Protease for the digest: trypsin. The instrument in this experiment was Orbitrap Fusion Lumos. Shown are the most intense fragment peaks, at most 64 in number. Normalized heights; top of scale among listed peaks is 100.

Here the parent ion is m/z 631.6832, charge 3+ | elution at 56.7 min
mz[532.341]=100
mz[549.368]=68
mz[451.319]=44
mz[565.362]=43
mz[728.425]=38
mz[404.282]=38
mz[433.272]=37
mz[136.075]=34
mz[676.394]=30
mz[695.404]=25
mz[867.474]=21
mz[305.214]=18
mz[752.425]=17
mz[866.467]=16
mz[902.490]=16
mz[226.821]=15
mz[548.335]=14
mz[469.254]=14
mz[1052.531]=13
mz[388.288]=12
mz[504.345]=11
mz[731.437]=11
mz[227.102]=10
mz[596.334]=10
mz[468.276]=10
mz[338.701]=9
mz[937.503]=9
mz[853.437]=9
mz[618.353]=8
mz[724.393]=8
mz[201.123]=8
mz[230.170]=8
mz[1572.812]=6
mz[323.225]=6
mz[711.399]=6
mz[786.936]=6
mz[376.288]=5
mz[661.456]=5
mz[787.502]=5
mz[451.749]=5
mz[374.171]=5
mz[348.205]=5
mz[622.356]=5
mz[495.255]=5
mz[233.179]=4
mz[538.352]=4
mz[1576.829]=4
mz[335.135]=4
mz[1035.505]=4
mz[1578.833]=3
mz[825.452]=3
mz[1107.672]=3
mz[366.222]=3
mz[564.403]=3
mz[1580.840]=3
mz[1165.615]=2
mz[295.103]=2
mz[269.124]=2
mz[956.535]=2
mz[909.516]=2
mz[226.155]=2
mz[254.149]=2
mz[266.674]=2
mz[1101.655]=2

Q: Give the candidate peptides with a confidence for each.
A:
  (tmtpro)-QVYGNAN(deam)LYNK(tmtpro) (99%)

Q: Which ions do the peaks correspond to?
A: immonium Y 136.075, whole tag 305.214, YGN internal 335.135, b1+ 433.272, y1+ 451.319, a2+ 504.345, b2+ 532.341, y2-NH3+ 548.335, y2+ 565.362, b3+ 695.404, y3-NH3+ 711.399, y3+ 728.425, b4+ 752.425, b5+ 866.467, a6+ 909.516, b6+ 937.503, y5+ 956.535, b7-NH3+ 1035.505, b7+ 1052.531, b8+ 1165.615

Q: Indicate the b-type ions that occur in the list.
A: b1, b2, b3, b4, b5, b6, b7 and b8.